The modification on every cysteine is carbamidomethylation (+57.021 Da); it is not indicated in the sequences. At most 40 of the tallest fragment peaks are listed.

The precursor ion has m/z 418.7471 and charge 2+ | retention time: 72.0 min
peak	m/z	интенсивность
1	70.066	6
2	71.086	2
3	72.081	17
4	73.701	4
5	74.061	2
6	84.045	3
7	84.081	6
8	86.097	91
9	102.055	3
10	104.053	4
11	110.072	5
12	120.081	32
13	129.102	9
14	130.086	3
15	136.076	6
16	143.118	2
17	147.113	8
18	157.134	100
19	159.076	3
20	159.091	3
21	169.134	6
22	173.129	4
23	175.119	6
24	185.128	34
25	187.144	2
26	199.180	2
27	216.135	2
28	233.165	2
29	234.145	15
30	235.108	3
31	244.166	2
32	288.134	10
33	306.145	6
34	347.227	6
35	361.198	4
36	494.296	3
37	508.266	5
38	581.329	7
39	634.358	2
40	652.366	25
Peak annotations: 147.113 y1, 234.145 y2, 347.227 y3, 494.296 y4, 581.329 y5, 652.366 y6, 185.128 b2, 129.102 y1-H2O, 130.086 y1-NH3, 216.135 y2-H2O, 634.358 y6-H2O, 157.134 a2, 159.076 int. AS, 235.108 int. SF, 288.134 int. ASF-H2O, 306.145 int. ASF, 84.081 imm K-NH3, 86.097 imm L/I, 120.081 imm F
Sequences that fit:
1) ALASFLSK	0.99
Molecular formula: C39H65N9O11
Precursor error: -0.8 ppm
Backbone bonds with an ion: 6 of 7
Protein: Aminotransferase class I/classII large domain-containing protein (NEMVEDRAFT_v1g171781, A7SL40)
Protein positions: 66-73
Taxon: Nematostella vectensis
Measured neutral mass: 835.480 Da
Order not shown by the fragments: A1-L2

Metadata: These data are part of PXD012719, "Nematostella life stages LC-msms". The sample originates from Nematostella vectensis. Protease: trypsin. Setup: Q Exactive, HCD.